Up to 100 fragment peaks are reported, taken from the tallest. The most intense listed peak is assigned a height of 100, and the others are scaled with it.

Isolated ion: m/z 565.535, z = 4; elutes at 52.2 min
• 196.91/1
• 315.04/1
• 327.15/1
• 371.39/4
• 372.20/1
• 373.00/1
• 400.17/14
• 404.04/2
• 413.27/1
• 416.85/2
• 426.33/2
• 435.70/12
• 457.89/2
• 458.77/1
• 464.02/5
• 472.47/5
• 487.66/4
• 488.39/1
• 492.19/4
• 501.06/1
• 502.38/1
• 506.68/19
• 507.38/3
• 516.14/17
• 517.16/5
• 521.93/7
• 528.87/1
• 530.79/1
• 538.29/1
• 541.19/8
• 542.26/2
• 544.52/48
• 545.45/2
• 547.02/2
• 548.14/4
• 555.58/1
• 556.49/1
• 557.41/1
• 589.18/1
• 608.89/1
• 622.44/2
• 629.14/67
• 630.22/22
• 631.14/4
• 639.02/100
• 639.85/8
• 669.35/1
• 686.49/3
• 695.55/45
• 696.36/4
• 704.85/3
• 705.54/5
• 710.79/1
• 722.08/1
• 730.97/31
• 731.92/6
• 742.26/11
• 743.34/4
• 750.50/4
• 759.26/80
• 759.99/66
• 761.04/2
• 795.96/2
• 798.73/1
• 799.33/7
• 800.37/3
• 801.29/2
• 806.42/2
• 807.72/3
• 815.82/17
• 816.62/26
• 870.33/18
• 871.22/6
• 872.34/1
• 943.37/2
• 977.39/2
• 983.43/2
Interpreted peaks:
541.19 → y5
806.42 → y7 +HQ
639.02 → y11(2+)
695.55 → y12(2+) +L
730.97 → y13(2+) +A
759.26 → y14(2+) +G
506.68 → y14(3+)
815.82 → y15(2+) +I
544.52 → y15(3+)
516.14 → b5
629.14 → b6 +I
742.26 → b7 +I
799.33 → b8 +G
400.17 → b8(2+)
870.33 → b9 +A
435.70 → b9(2+)
983.43 → b10 +L
492.19 → b10(2+)
795.96 → b15(2+)
517.16 → b5+i
542.26 → y5+i
630.22 → b6+i
743.34 → b7+i
800.37 → b8+i
871.22 → b9+i
Peptide call: M[+15.9949]D[-18.0106]GDVIIGALFSVHHQPPAEK, probability 0.45; else M[+15.9949]DGD[-18.0106]VIIGALFSVHHQPPAEK, probability 0.45
The fragments leave the site open.
Source protein: Metabotropic glutamate receptor 1 (Grm1, P97772); Taxon: Mus musculus

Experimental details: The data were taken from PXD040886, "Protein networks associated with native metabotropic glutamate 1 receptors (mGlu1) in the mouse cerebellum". Sampled organism(s): Mus musculus. The digestion used trypsin. Measured on LTQ Orbitrap (CID). MS2 resolution: low (0.5 m/z tolerance).